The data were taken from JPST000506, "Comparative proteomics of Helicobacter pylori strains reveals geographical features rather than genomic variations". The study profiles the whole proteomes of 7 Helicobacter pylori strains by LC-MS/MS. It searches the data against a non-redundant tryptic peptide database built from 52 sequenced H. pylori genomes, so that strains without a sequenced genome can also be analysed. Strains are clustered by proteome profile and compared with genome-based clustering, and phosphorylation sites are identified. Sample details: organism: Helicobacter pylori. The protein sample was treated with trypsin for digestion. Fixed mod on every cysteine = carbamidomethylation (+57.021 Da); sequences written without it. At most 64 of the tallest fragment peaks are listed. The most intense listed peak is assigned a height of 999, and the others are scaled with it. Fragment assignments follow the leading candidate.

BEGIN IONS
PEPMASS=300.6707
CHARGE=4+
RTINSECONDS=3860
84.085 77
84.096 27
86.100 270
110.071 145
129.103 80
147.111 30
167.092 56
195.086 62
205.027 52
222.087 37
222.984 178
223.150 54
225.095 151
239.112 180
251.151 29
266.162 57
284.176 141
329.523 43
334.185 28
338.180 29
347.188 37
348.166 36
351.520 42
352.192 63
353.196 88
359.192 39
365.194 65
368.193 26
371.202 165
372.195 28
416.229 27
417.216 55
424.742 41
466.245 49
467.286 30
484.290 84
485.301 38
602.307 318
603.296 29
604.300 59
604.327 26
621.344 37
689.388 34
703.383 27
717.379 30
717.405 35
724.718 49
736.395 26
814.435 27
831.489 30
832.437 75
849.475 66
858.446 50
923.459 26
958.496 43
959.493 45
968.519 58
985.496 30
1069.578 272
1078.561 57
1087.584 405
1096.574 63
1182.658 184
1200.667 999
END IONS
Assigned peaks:
147.111,y1+
284.176,y2+
371.202,y3+
484.290,y4+
621.344,y5+
368.193,y6++
424.742,y7++
352.192,b3+
129.103,y1-H2O+
266.162,y2-H2O+
353.196,y3-H2O+
604.327,y5-NH3+
717.379,y6-H2O+
359.192,y6-H2O++
416.229,y7-NH3++
968.519,y8-NH3+
334.185,b3-H2O+
110.071,immonium H
Proposed peptide: LTHINHISHK (99%)
Formula: C53H86N18O14; Precursor error: -2.8 ppm; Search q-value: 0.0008; Neutral mass: 1198.654 Da; Order taken from the database: L1-H3